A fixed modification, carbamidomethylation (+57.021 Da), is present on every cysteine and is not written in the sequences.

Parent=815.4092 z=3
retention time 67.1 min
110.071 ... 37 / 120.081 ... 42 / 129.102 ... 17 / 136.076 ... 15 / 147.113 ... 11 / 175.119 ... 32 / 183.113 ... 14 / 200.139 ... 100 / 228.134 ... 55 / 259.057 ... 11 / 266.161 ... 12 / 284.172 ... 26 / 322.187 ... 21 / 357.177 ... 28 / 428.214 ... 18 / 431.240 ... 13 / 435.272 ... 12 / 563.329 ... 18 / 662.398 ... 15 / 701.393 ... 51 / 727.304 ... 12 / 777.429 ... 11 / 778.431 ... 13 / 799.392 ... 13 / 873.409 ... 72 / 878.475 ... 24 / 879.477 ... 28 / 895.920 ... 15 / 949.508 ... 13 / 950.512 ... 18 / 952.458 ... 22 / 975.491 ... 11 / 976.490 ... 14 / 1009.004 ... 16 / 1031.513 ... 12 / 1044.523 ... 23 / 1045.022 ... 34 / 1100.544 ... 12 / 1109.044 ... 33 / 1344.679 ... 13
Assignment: NLEALLEEDRQFIPSEEFHK
Confidence in the match: 0.90
Modifications: none; Molecular formula: C109H166N28O36; Calculated monoisotopic mass: 2443.2020 Da; Share of listed intensity explained: 61%; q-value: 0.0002; Measured neutral mass: 2443.206 Da
Annotated peaks: imm(H) (110.071), imm(F) (120.081), y1-H2O (129.102), y1 (147.113), a2 (200.139), b2 (228.134), y2-H2O (266.161), y2 (284.172), b3 (357.177), b4 (428.214), y3 (431.240), int PSEEFH (727.304), y7 (873.409), y14++ (895.920), y15++ (952.458), y16++ (1009.004), y17++ (1044.523), y17++ 13C (1045.022), y18++ (1109.044)

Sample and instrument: The peptides come from proteins digested with trypsin. MS2 spectra: HCD, acquired on Orbitrap Exploris 480.